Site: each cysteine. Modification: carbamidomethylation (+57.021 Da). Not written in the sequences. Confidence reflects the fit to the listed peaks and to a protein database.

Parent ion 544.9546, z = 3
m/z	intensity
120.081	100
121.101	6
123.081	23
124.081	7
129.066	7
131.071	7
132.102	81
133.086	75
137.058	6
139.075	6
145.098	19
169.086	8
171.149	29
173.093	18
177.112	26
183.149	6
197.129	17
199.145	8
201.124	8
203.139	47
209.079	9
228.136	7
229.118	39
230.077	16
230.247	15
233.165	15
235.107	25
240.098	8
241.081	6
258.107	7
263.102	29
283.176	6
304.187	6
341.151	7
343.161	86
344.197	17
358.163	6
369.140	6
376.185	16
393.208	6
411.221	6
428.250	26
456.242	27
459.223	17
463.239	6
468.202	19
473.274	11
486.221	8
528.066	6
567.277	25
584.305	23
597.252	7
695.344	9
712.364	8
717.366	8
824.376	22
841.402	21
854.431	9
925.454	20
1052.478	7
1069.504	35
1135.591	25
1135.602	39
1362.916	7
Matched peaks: 132.102 -> y1 +L, 203.139 -> y2 +A, 304.187 -> y3 +T, 229.118 -> b2 +LD, 343.161 -> b3 +N, 456.242 -> b4 +L, 584.305 -> b5 +Q, 712.364 -> b6 +Q, 841.402 -> b7 +E, 1069.504 -> b9 +ID, 567.277 -> b5-NH3, 695.344 -> b6-NH3, 824.376 -> b7-NH3, 1052.478 -> b9-NH3, 201.124 -> a2, 428.250 -> a4, 145.098 -> internal-TA-CO, 173.093 -> internal-TA, 228.136 -> internal-NL, 230.077 -> internal-DN, 235.107 -> internal-DF-CO, 240.098 -> internal-QE-H2O, 258.107 -> internal-QE, 263.102 -> internal-DF, 358.163 -> internal-EID, 376.185 -> internal-IDF, 486.221 -> internal-QEID, 120.081 -> imm. F
Plausible peptides: {"LDNLQQEIDFLTAL": "99%"}
Modifications: none
Elemental formula: C73H117N17O25
Explained intensity: 59%
Organism: Homo sapiens
Precursor neutral mass: 1631.842 Da
Cleavage: one end was not made by the enzyme
Residues the ladder does not order: L1-D2, I8-D9, F10-L11

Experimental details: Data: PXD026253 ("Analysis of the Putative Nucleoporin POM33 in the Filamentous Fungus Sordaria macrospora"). This one is from Sordaria macrospora. Recorded for this sample: material: mycelium; medium: biomalt maize medium (BMM), liquid; time: 3 days growth; extract: anti-TagRFP-T pulldown, in-gel tryptic digest. The digest was prepared with trypsin. The experiment used Q Exactive HF as its mass spectrometer. Fragment peaks have been charge-reduced to 1+ wherever their charge could be determined.